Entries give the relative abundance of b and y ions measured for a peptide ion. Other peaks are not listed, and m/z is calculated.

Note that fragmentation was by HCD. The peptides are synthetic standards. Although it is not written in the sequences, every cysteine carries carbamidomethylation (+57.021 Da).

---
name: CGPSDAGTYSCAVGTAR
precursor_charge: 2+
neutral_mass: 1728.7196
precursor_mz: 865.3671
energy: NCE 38
mass_to_charge: [175.119, 218.059, 246.156, 315.112, 347.204, 402.144, 404.225, 503.294, 517.171, 574.331, 734.361, 821.393, 984.457, 1085.504, 1142.526, 1213.563, 1328.590, 1415.622, 1512.675]
h: [31, 34, 11, 28, 5, 9, 50, 20, 7, 18, 22, 61, 67, 34, 100, 65, 25, 18, 4]
annotation: ["y1", "b2", "y2", "b3", "y3", "b4", "y4", "y5", "b5", "y6", "y7", "y8", "y9", "y10", "y11", "y12", "y13", "y14", "y15"]

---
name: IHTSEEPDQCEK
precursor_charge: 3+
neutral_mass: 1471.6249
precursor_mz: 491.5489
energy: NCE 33
mass_to_charge: [147.113, 251.150, 276.155, 352.198, 388.666, 436.186, 439.230, 455.201, 564.245, 568.273, 679.272, 680.278, 697.315, 776.324]
h: [12, 38, 2, 14, 100, 17, 7, 4, 25, 35, 49, 14, 28, 66]
annotation: ["y1", "b2", "y2", "b3", "y6^2+", "y3", "b4", "b8^2+", "y4", "b5", "y5", "y11^2+", "b6", "y6"]

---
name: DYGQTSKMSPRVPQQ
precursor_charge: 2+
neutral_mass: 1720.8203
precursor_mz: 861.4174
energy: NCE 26
mass_to_charge: [147.076, 275.135, 279.098, 372.188, 464.178, 471.256, 565.225, 629.832, 693.862, 722.372, 724.410, 788.383, 803.904, 811.442, 911.393, 942.483, 998.425, 1070.578, 1157.609, 1258.657, 1350.647]
h: [50, 11, 39, 57, 9, 9, 21, 22, 9, 52, 75, 49, 100, 65, 28, 67, 24, 29, 41, 28, 18]
annotation: ["y1", "y2", "b2", "y3", "b4", "y4", "b5", "y11^2+", "y12^2+", "y13^2+", "y6", "b14^2+", "y14^2+", "y7", "b8", "y8", "b9", "y9", "y10", "y11", "b12"]

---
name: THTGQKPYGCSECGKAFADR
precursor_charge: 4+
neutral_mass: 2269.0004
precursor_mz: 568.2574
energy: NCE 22
mass_to_charge: [175.119, 239.114, 290.146, 290.148, 327.172, 340.162, 361.183, 375.698, 397.183, 457.230, 462.721, 508.251, 525.242, 539.898, 565.756, 570.759, 579.289, 582.596, 588.259, 625.282, 644.289, 650.774, 653.337, 673.793, 677.972, 679.285, 699.304, 753.809, 760.816, 782.319, 809.343]
h: [6, 41, 1, 1, 1, 6, 2, 1, 1, 1, 5, 2, 2, 18, 1, 1, 7, 3, 3, 1, 17, 1, 5, 3, 100, 5, 10, 2, 3, 2, 9]
annotation: ["y1", "b2", "y2", "y5^2+", "b6^2+", "b3", "y3", "b7^2+", "b4", "b8^2+", "y8^2+", "y4", "b5", "y14^3+", "b10^2+", "y10^2+", "y5", "y15^3+", "b16^3+", "y16^3+", "y17^3+", "y11^2+", "b6", "b12^2+", "y18^3+", "y12^2+", "b19^3+", "b13^2+", "y13^2+", "b14^2+", "y14^2+"]

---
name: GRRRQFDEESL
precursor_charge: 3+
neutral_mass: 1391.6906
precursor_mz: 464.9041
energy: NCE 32
mass_to_charge: [132.102, 185.619, 214.130, 219.134, 263.670, 327.699, 348.177, 370.231, 401.233, 458.747, 477.219, 523.268, 526.332, 587.789, 590.291, 631.305]
h: [49, 1, 2, 31, 3, 2, 1, 2, 6, 100, 1, 20, 1, 59, 1, 15]
annotation: ["y1", "b3^2+", "b2", "y2", "b4^2+", "b5^2+", "y3", "b3", "b6^2+", "b7^2+", "y4", "b8^2+", "b4", "b9^2+", "y9^2+", "b10^2+"]

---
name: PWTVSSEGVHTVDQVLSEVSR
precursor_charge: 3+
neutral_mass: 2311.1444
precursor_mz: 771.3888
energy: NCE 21
mass_to_charge: [175.119, 262.151, 284.139, 385.187, 484.255, 490.262, 540.759, 571.287, 577.294, 591.283, 640.817, 685.357, 690.378, 698.331, 762.360, 763.402, 789.446, 811.894, 868.436, 871.439, 914.955, 917.505, 964.490, 1015.013, 1032.532, 1108.053]
h: [3, 4, 44, 16, 11, 4, 7, 5, 14, 6, 17, 12, 15, 12, 14, 19, 7, 10, 12, 16, 37, 5, 19, 100, 6, 12]
annotation: ["y1", "y2", "b2", "b3", "b4", "y4", "b10^2+", "b5", "y5", "b11^2+", "b12^2+", "y12^2+", "y6", "b13^2+", "b14^2+", "y14^2+", "y7", "b15^2+", "b16^2+", "y16^2+", "y17^2+", "y8", "y18^2+", "y19^2+", "y9", "y20^2+"]

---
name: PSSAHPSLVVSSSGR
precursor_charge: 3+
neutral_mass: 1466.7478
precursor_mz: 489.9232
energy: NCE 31
mass_to_charge: [175.119, 185.092, 232.140, 240.614, 272.124, 289.140, 296.656, 319.172, 332.656, 343.161, 389.198, 406.204, 438.732, 480.220, 488.267, 493.237, 494.775, 563.304, 575.299, 577.273, 592.305, 642.339, 664.305, 685.855, 691.373, 777.389, 804.457, 876.457, 891.489, 975.526, 988.542]
h: [8, 13, 2, 4, 1, 2, 4, 7, 33, 4, 36, 23, 22, 33, 4, 100, 16, 7, 2, 1, 79, 9, 3, 32, 33, 17, 15, 19, 9, 2, 23]
annotation: ["y1", "b2", "y2", "b5^2+", "b3", "b6^2+", "y6^2+", "y3", "b7^2+", "b4", "b8^2+", "y4", "b9^2+", "b5", "b10^2+", "y5", "y10^2+", "y11^2+", "b12^2+", "b6", "y6", "y13^2+", "b7", "y14^2+", "y7", "b8", "y8", "b9", "y9", "b10", "y10"]

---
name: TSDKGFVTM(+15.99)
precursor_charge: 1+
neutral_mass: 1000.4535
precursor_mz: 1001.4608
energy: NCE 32
mass_to_charge: [166.053, 189.087, 267.101, 304.114, 366.169, 432.209, 489.230, 570.259, 636.299, 698.354, 735.367, 813.381, 836.415]
h: [20, 7, 47, 15, 7, 19, 44, 6, 100, 13, 97, 5, 27]
annotation: ["y1", "b2", "y2", "b3", "y3", "b4", "b5", "y5", "b6", "y6", "b7", "y7", "b8"]

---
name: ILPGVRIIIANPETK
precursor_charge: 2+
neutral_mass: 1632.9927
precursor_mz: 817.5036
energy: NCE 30
mass_to_charge: [147.113, 227.175, 248.160, 474.256, 588.299, 659.336, 704.420, 760.962, 772.420, 862.587, 975.671, 1046.708, 1160.751, 1386.847, 1407.832, 1487.894]
h: [22, 20, 72, 74, 11, 16, 100, 10, 9, 7, 18, 19, 88, 31, 22, 5]
annotation: ["y1", "b2", "y2", "y4", "y5", "y6", "y13^2+", "y14^2+", "y7", "b8", "b9", "b10", "b11", "b13", "y13", "b14"]

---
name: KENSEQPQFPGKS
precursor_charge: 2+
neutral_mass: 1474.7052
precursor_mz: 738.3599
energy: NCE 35
mass_to_charge: [106.050, 234.145, 258.145, 291.166, 358.664, 372.188, 388.219, 407.190, 471.220, 535.287, 544.754, 588.262, 674.312, 685.839, 716.321, 760.399, 813.374, 888.457, 941.432, 1017.500, 1088.501, 1104.532, 1218.575, 1242.575, 1347.618]
h: [1, 21, 5, 15, 1, 4, 100, 1, 2, 24, 2, 8, 1, 1, 31, 26, 4, 2, 13, 2, 19, 2, 4, 2, 3]
annotation: ["y1", "y2", "b2", "y3", "b6^2+", "b3", "y4", "b7^2+", "b8^2+", "y5", "b9^2+", "b5", "y12^2+", "b12^2+", "b6", "y7", "b7", "y8", "b8", "y9", "b9", "y10", "y11", "b11", "y12"]

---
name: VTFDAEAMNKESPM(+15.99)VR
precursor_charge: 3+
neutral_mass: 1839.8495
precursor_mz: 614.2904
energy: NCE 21
mass_to_charge: [175.119, 201.123, 259.641, 303.157, 431.726, 463.219, 488.748, 518.276, 534.256, 554.261, 554.268, 589.786, 605.308, 618.782, 654.308, 662.298, 663.298, 689.826, 734.336, 734.350, 747.340, 820.874, 871.398, 976.488, 1107.514, 1107.529]
h: [1, 24, 1, 1, 1, 1, 1, 3, 1, 2, 2, 4, 4, 2, 6, 2, 1, 10, 2, 2, 22, 100, 29, 1, 1, 1]
annotation: ["y1", "b2", "y4^2+", "y5^2+", "y7^2+", "b4", "y8^2+", "y4", "b5", "b10^2+", "y9^2+", "y10^2+", "y5", "b11^2+", "y11^2+", "b12^2+", "b6", "y12^2+", "b7", "y6", "y13^2+", "y14^2+", "y15^2+", "y8", "b10", "y9"]

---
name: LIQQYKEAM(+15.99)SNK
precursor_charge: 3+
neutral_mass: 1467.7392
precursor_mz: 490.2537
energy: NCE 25
mass_to_charge: [147.113, 227.175, 261.156, 283.634, 348.155, 348.188, 355.234, 387.729, 412.203, 452.250, 483.293, 487.769, 493.734, 495.223, 557.763, 566.260, 621.793, 661.824, 678.335, 695.303, 823.398, 903.493, 974.531, 986.461, 1114.520]
h: [1, 17, 1, 1, 1, 1, 2, 1, 2, 1, 1, 1, 6, 1, 10, 2, 100, 1, 31, 3, 1, 1, 1, 1, 1]
annotation: ["y1", "b2", "y2", "y5^2+", "y6^2+", "y3", "b3", "b6^2+", "y7^2+", "b7^2+", "b4", "b8^2+", "y8^2+", "y4", "y9^2+", "y5", "y10^2+", "b11^2+", "y11^2+", "y6", "y7", "b7", "b8", "y8", "y9"]

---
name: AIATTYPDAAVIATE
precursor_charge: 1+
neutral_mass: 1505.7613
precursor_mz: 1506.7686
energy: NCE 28
mass_to_charge: [185.128, 249.108, 256.166, 320.145, 357.213, 433.229, 458.261, 621.324, 833.404, 886.452, 904.441, 975.478, 1049.515, 1074.547, 1187.631, 1251.610, 1258.668, 1359.715]
h: [5, 3, 6, 2, 8, 4, 10, 48, 6, 100, 22, 35, 16, 40, 12, 2, 4, 2]
annotation: ["b2", "y2", "b3", "y3", "b4", "y4", "b5", "b6", "b8", "y9", "b9", "b10", "y10", "b11", "b12", "y12", "b13", "b14"]